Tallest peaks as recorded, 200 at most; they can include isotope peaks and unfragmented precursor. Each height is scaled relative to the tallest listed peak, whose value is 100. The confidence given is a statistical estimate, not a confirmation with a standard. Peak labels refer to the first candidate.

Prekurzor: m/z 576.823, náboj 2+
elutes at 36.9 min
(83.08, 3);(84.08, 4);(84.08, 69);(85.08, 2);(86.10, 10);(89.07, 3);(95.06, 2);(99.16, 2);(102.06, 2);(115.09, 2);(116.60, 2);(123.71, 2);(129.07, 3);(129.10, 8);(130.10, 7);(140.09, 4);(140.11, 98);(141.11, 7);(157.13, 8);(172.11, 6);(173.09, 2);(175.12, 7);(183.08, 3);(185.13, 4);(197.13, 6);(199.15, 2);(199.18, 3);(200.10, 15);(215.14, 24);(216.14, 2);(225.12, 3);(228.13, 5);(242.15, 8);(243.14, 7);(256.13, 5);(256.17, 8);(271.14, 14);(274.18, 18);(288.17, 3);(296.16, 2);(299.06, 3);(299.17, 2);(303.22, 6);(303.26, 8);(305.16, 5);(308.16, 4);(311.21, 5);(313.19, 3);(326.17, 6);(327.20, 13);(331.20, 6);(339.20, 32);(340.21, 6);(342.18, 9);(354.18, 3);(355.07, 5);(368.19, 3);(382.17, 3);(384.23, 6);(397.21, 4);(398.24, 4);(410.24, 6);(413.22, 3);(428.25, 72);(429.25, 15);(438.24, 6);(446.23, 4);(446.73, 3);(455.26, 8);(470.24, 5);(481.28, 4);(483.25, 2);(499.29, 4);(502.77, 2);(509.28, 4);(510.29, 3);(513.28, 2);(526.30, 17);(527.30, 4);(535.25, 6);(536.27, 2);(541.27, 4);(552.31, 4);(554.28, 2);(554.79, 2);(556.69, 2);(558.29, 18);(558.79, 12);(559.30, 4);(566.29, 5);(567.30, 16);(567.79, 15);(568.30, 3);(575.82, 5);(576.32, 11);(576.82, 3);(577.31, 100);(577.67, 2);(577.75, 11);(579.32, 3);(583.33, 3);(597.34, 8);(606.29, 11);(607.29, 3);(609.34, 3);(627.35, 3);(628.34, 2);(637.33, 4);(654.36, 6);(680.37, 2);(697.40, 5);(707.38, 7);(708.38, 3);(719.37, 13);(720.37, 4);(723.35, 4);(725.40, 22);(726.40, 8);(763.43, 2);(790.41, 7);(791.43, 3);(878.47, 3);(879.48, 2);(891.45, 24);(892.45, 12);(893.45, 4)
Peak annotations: 274.18 is y2 | 331.20 is y3 | 428.25 is y4 | 499.29 is y5 | 627.35 is y7 | 200.10 is b2 | 271.14 is b3 | 342.18 is b4 | 526.30 is b5 | 597.34 is b6 | 299.17 is b6++ | 654.36 is b7 | 725.40 is b8 | 256.17 is y2-H2O | 313.19 is y3-H2O | 410.24 is y4-H2O | 183.08 is b2-NH3 | 509.28 is b5-NH3 | 579.32 is b6-H2O | 637.33 is b7-NH3 | 707.38 is b8-H2O | 708.38 is b8-NH3 | 172.11 is a2 | 697.40 is a8 | 576.82 is precursor++ | 327.20 is internal-AAK[Propionyl] | 339.20 is internal-PGK[Propionyl] | 384.23 is internal-AK[Propionyl]AG | 398.24 is internal-AAK[Propionyl]A | 455.26 is internal-QAAK[Propionyl] | 340.21 is internal-PGK[Propionyl] iso1 | 429.25 is y4 iso1 | 527.30 is b5 iso1 | 628.34 is y7 iso1 | 726.40 is b8 iso1
First choice: AQAAK[Propionyl]AGAPGK[Propionyl]A
Confidence: very likely, 90%
Modified residues: propionylation on K5 and propionylation on K11 | Share of listed intensity explained: 32% | Bonds covered: 9 of 11 | Source protein: Prefoldin subunit 6 (PFDN6, O15212) | Residues: 118-129 | Measured neutral mass: 1151.631 Da | Order not shown by the fragments: A1-Q2, K11-A12

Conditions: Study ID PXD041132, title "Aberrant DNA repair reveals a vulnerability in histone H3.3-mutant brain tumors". Taxon: Homo sapiens. Recorded for this sample: run type: blank. The protease used was trypsin. Peptides were fragmented with HCD and the spectra were recorded on Q Exactive HF.